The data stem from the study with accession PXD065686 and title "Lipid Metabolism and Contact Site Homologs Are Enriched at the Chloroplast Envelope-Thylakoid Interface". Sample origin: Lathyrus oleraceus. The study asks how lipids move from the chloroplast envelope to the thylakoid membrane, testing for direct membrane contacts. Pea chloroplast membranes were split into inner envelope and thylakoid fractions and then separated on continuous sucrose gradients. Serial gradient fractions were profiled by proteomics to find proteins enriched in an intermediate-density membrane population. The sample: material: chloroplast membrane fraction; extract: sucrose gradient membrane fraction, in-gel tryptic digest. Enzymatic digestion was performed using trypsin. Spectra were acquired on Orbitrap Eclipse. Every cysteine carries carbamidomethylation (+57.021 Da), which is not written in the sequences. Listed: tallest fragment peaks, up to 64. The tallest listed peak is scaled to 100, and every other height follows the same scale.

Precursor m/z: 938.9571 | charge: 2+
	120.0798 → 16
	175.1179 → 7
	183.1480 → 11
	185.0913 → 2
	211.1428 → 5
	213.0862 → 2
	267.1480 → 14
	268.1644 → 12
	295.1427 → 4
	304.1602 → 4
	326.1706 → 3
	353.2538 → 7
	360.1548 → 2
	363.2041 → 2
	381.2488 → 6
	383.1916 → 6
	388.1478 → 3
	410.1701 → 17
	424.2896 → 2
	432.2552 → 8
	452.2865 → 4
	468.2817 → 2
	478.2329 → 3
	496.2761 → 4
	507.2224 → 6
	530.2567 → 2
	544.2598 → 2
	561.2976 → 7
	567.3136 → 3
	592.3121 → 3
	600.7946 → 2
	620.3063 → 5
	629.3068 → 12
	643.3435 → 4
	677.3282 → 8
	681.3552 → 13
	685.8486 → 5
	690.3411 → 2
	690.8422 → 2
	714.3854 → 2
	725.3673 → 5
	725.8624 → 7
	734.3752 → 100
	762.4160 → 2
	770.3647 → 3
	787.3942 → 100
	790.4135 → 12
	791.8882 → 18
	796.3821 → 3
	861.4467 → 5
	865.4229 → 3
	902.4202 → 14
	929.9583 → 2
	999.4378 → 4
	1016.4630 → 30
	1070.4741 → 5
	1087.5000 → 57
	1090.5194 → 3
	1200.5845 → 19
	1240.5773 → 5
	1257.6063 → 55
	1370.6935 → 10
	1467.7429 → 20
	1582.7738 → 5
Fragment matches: 175.1179: y1+ +R | 304.1602: y2+ +E | 432.2552: y3+ +K | 561.2976: y4+ +E | 690.3411: y5+ +E | 787.3942: y6+ +P | 902.4202: y7+ +D | 1016.4630: y8+ +N | 1087.5000: y9+ +A | 1200.5845: y10+ +L | 600.7946: y10++ | 1257.6063: y11+ +G | 629.3068: y11++ | 1370.6935: y12+ +L | 685.8486: y12++ | 1467.7429: y13+ +P | 734.3752: y13++ | 1582.7738: y14+ +D | 791.8882: y14++ | 865.4229: y15++ +F | 295.1427: b2+ +FF | 410.1701: b3+ +D | 507.2224: b4+ +P | 620.3063: b5+ +L | 677.3282: b6+ +G | 790.4135: b7+ +L | 861.4467: b8+ +A | 1090.5194: b10+ +ND | 770.3647: y6-NH3+ | 999.4378: y8-NH3+ | 1070.4741: y9-NH3+ | 1240.5773: y11-NH3+ | 725.3673: y13-H2O++ | 725.8624: y13-NH3++ | 267.1480: a2+ | 592.3121: a5+ | 762.4160: a7+ | 929.9583: precursor-H2O++ | 183.1480: internal PL-CO | 185.0913: internal DP-CO | 211.1428: internal PL | 213.0862: internal DP | 268.1644: internal PLG | 326.1706: internal DPL | 360.1548: internal FDP | 381.2488: internal PLGL | 383.1916: internal DPLG | 452.2865: internal PLGLA | 120.0798: imm F
Best match: FFDPLGLANDPEEKER
Reliability: near certain
Alternatives: none found
Share of listed intensity explained: 92% | Species: Pisum sativum